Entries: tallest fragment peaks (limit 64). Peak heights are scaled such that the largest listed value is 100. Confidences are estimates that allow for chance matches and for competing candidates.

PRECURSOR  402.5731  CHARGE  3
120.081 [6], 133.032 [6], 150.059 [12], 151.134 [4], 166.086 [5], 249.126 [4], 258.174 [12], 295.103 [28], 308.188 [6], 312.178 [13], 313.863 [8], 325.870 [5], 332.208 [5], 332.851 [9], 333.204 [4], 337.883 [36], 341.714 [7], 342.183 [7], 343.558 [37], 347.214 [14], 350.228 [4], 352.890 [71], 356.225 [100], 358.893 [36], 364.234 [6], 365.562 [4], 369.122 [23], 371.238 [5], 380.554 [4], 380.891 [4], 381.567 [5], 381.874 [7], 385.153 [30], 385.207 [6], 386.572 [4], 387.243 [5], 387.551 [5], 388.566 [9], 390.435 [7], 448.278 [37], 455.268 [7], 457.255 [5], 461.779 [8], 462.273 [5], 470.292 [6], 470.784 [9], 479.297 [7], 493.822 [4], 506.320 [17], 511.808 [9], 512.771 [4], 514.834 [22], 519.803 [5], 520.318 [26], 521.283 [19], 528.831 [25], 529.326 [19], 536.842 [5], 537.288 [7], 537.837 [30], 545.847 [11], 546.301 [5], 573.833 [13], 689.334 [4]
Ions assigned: y1 +M at 150.059; y2 +V at 249.126; b5^2 at 341.714; b7^2 +KF at 479.297; b8^2 +V at 528.831; b5-NH3^2 at 333.204; b7-H2O^2 at 470.292; b7-NH3^2 at 470.784; b8-NH3^2 at 520.318; imm. F at 120.081
Proposed peptides:
- RRVRNKFVM (0.90)
PTMs: none
Chemical formula: C52H92N20O11S
Theoretical neutral mass: 1204.6975 Da
Error: -0.0 ppm
Explained intensity: 12%
Cleavages seen: 3 of 8
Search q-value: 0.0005
Organism: Homo sapiens
Order taken from the database: R1-N5, K6-F7

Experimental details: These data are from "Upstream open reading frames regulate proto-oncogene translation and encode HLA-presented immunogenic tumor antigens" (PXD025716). Sample: Homo sapiens. Sample conditions: material: CD34-enriched hematopoietic progenitor cells from mobilized blood; clinical group: benign (no hematological malignancy); extract: HLA class I peptides (W6/32 immunoaffinity); method: nano-LC-MS/MS, Orbitrap Fusion Lumos, CID, positive. No protease step here; the peptides were measured undigested. The spectra were recorded with CID fragmentation.